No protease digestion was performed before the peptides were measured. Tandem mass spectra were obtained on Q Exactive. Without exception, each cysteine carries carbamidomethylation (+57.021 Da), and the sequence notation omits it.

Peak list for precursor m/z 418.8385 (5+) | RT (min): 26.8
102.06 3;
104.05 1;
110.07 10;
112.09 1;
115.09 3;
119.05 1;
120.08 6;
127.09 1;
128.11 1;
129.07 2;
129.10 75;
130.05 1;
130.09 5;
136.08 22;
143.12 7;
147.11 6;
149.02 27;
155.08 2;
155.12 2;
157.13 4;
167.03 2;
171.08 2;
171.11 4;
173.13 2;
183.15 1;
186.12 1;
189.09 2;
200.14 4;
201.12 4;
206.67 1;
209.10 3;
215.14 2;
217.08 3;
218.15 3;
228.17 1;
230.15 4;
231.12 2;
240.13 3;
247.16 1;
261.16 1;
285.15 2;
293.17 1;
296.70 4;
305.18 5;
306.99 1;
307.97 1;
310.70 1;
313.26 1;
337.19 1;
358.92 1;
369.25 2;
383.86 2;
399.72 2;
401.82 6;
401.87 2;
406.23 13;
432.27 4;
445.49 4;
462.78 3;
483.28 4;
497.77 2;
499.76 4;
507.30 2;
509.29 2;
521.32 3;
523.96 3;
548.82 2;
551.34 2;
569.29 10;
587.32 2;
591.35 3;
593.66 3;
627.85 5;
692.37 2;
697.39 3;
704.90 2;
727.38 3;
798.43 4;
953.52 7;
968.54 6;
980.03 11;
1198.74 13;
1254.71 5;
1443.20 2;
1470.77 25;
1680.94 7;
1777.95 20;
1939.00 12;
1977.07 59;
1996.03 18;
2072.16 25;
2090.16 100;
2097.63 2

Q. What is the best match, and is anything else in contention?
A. LAKHAVSEGTKAVTKYTSAK (prob. 0.99)

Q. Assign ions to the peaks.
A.
| m/z | ion |
|---|---|
| 2090.16 | precursor |
| 129.10 | y(1)-H2O |
| 1977.07 | y(19) |
| 1470.77 | y(14) |
| 136.08 | immonium Y |
| 1777.95 | y(17) |
| 406.23 | y(4) |
| 980.03 | y(19)-H2O(2+) |
| 110.07 | immonium H |
| 569.29 | y(5) |
| 953.52 | y(18)(2+) |
| 147.11 | y(1) |
| 968.54 | y(9) |
| 1254.71 | y(12) |
| 130.09 | y(1)-NH3 |
| 627.85 | y(12)(2+) |
| 305.18 | y(3) |
| 157.13 | a(2) |
| 798.43 | y(7) |
| 201.12 | y(2)-NH3 |
| 200.14 | y(2)-H2O |
| 432.27 | b(4)-H2O |
| 697.39 | y(6) |
| 218.15 | y(2) |
| 521.32 | b(5) |
| 727.38 | y(14)-NH3(2+) |
| 102.06 | immonium E |
| 497.77 | b(10)(2+) |
| 285.15 | y(5)(2+) |
| 399.72 | y(7)(2+) |
| 692.37 | y(13)(2+) |
| 548.82 | y(10)(2+) |
| 261.16 | b(5)(2+) |
| 310.70 | b(6)(2+) |

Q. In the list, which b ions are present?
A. b5, b6 and b10.

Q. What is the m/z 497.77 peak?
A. The ion at m/z 497.77 is b(10)(2+), corresponding to the first 10 residues (LAKHAVSEGT), charge 2+.

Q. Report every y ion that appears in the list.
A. y1, y2, y3, y4, y5, y6, y7, y9, y10, y12, y13, y14, y17, y18 and y19.